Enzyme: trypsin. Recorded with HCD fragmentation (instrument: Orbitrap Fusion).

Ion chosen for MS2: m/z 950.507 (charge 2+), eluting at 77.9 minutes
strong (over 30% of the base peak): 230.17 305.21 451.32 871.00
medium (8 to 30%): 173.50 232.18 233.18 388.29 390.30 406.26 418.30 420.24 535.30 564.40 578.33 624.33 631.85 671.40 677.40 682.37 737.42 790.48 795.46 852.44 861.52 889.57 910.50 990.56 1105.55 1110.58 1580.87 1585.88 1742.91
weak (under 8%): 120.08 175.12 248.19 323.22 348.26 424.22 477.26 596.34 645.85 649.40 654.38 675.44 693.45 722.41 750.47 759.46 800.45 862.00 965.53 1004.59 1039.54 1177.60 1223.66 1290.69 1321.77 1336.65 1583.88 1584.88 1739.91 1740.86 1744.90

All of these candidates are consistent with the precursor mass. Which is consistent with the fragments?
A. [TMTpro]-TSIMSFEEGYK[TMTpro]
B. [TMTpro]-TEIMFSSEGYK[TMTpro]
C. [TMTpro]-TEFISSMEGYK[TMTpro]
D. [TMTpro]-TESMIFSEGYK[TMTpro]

[TMTpro]-TEFISSMEGYK[TMTpro], option C. For the b and y ions, the match counts are 5 for A, 5 for B, 8 for C and 5 for D.

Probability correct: 0.99
Ions assigned: imm. F = 120.08, cleaved tag = 305.21, b1+ = 406.26, y1+ = 451.32, b2+ = 535.30, a3+ = 654.38, y3+ = 671.40, b3+ = 682.37, b4+ = 795.46, y4+ = 800.45, y7+ = 1105.55